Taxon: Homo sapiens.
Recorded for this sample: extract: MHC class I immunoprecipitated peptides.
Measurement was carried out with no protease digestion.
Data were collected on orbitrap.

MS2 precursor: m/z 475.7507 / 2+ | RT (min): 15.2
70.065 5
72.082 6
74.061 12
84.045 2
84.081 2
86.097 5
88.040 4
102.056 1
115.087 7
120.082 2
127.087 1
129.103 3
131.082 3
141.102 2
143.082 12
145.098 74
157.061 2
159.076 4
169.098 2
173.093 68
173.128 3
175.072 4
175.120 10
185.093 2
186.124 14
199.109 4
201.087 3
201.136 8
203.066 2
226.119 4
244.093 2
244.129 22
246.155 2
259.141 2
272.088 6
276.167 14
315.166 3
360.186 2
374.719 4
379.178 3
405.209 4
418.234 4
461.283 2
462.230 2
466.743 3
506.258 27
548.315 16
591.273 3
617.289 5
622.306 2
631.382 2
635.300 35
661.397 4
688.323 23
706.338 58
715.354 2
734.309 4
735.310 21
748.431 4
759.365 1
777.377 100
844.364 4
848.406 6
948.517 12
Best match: DSSISSKAR (90%)
Monoisotopic mass: 949.4829 Da; Matched intensity: 11%; Bond coverage: 7 of 8; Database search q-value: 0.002; Source protein: Enhancer of mRNA-decapping protein 4 (EDC4, Q6P2E9); Residues: 105-113
Fragment ions: K-NH3 immonium at 84.081; L/I immonium at 86.097; a1 at 88.040; a2 at 175.072; y1 at 175.120; b2 at 203.066; y2 at 246.155; b3-H2O at 272.088; y7++ at 374.719; y8++ at 418.234; y4 at 461.283; prec-H2O++ at 466.743; y5 at 548.315; y6 at 661.397; y7 at 748.431
Looks chimeric with: TAAAETETR (2+, m/z 475.23): b2 at 173.093; b3 at 244.129; y2 at 276.167; b4 at 315.166; y3 at 405.209; y4 at 506.258; y5 at 635.300; y6 at 706.338; y7 at 777.377; y8 at 848.406